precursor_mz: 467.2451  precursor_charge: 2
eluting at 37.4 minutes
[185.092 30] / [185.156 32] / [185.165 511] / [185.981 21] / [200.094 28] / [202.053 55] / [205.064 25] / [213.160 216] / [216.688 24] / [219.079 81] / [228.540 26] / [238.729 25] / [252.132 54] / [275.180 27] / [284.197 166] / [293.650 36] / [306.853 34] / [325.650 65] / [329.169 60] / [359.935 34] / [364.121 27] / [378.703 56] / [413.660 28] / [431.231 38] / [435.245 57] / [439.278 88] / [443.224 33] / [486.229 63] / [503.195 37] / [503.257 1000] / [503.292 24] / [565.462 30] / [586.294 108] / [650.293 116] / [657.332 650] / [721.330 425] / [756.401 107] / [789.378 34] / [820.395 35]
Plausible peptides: {"IVAM(+15.99)PSSGR": "confident"}
Mods: oxidation on M4; Formula: C38H68N12O13S; Calculated mass: 932.4750 Da; Intensity explained: 83%; Source protein: Ferrous iron transport protein A (feoA-1, Q8KBP2); Location: 14-22; Order taken from the database: P5-R9
What each peak is:
503.257	y5
252.132	y5^2+
650.293	y6
325.650	y6^2+
721.330	y7
820.395	y8
213.160	b2
284.197	b3
431.231	b4
486.229	y5-NH3
586.294	y6-CH4SO
293.650	y6-CH4SO^2+
657.332	y7-CH4SO
756.401	y8-CH4SO
185.165	a2
435.245	precursor-CH4SO^2+
185.092	internal PS
219.079	internal AM(+15.99)

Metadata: The analysed material came from Chlorobaculum tepidum TLS. Recorded for this sample: material: whole cell lysate; time: 40 hours post incubation. Digestion: trypsin. Fragment ions were generated by HCD.